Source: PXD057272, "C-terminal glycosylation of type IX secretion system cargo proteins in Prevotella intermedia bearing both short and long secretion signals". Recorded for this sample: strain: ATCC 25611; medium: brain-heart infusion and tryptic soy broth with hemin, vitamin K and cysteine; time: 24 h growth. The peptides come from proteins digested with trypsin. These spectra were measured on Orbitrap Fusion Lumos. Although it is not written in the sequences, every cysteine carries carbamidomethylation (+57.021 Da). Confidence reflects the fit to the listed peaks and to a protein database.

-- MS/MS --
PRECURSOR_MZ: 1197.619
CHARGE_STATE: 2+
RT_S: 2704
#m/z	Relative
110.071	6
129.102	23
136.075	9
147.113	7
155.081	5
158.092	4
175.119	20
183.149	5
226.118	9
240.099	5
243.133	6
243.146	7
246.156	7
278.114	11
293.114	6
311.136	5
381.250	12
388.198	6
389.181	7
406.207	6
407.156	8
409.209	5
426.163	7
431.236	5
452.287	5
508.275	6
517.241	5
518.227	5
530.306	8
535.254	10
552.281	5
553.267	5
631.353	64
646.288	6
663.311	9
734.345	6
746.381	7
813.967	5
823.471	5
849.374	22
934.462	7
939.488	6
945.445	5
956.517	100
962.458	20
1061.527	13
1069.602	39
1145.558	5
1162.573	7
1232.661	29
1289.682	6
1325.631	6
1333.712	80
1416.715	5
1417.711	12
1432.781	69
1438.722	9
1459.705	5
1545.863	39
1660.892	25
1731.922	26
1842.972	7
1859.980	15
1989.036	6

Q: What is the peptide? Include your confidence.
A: KNYEQADIVTYLPIDTVANAR
Posterior probability: 99%

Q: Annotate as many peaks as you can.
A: y9 = 956.517; y12 = 1333.712; y13 = 1432.781; y6 = 631.353; y14 = 1545.863; y10 = 1069.602; y11 = 1232.661; y16 = 1731.922; y15 = 1660.892; b7 = 849.374; y1 = 175.119; b8 = 962.458; y17 = 1859.980; b9 = 1061.527; int. NY = 278.114; b4 = 535.254; imm. Y = 136.075; b5 = 663.311; b12 = 1438.722; b2-NH3 = 226.118; int. NYE = 407.156; y5 = 530.306; a8 = 934.462; b3-NH3 = 389.181; y2 = 246.156; b10 = 1162.573; y7 = 746.381; y17-NH3 = 1842.972; b2 = 243.146; b5-NH3 = 646.288; b3-H2O = 388.198; y9-NH3 = 939.488; y18 = 1989.036; b6 = 734.345; b3 = 406.207; int. YE = 293.114; b11 = 1325.631; y4 = 431.236; b4-NH3 = 518.227; b4-H2O = 517.241; b10-NH3 = 1145.558; y1-NH3 = 158.092

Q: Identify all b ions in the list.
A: b2, b3, b4, b5, b6, b7, b8, b9, b10, b11 and b12.

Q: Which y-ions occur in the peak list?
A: y1, y2, y4, y5, y6, y7, y9, y10, y11, y12, y13, y14, y15, y16, y17 and y18.

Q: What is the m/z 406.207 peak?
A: m/z 406.207 is assigned as b3, that is, the first 3 residues (KNY), charge 1+.